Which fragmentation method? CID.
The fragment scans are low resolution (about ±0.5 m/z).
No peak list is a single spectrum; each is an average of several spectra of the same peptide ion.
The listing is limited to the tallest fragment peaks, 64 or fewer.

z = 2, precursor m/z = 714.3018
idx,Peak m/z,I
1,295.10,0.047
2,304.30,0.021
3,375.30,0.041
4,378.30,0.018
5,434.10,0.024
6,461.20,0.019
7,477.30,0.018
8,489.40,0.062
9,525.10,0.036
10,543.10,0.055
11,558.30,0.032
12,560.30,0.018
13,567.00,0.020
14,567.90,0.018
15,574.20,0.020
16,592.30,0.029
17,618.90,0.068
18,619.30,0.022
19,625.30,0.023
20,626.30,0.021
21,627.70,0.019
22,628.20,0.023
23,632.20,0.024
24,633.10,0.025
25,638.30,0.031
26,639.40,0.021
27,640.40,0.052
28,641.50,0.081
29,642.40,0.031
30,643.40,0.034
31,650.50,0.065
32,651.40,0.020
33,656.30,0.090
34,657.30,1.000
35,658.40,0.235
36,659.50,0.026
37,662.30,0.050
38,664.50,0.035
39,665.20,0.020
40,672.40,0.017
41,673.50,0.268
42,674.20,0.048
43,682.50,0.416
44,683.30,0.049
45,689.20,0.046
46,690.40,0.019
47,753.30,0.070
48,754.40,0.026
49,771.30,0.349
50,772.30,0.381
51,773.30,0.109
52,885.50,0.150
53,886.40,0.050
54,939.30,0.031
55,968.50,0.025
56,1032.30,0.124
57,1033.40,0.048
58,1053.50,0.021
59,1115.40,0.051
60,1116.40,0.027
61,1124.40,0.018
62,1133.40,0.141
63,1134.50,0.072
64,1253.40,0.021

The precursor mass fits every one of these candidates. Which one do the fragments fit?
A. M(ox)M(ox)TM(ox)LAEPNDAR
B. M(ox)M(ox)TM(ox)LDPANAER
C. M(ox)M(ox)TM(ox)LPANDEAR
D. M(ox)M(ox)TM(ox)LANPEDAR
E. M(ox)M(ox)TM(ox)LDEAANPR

B, i.e. M(ox)M(ox)TM(ox)LDPANAER. Counting the matched b and y ions gives 10 for A, 19 for B, 13 for C, 10 for D and 12 for E.

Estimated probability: 99%
Fragment annotation: 657.30 [y6]; 772.30 [y7]; 771.30 [b6]; 658.40 [y6 isotope]; 885.50 [y8]; 1133.40 [y10]; 1032.30 [y9]; 773.30 [y7 isotope]; 656.30 [b5]; 1134.50 [y10 isotope]; 753.30 [b6-H2O]; 489.40 [y4]; 543.10 [b4]; 1115.40 [y10-H2O]; 886.40 [y8 isotope]; 1033.40 [y9 isotope]; 295.10 [b2]; 375.30 [y3]; 525.10 [b4-H2O]; 939.30 [b8]; 638.30 [b5-H2O]; 628.20 [a5]; 304.30 [y2]; 1053.50 [b9]; 1253.40 [b11]; 1124.40 [b10]; 560.30 [y5]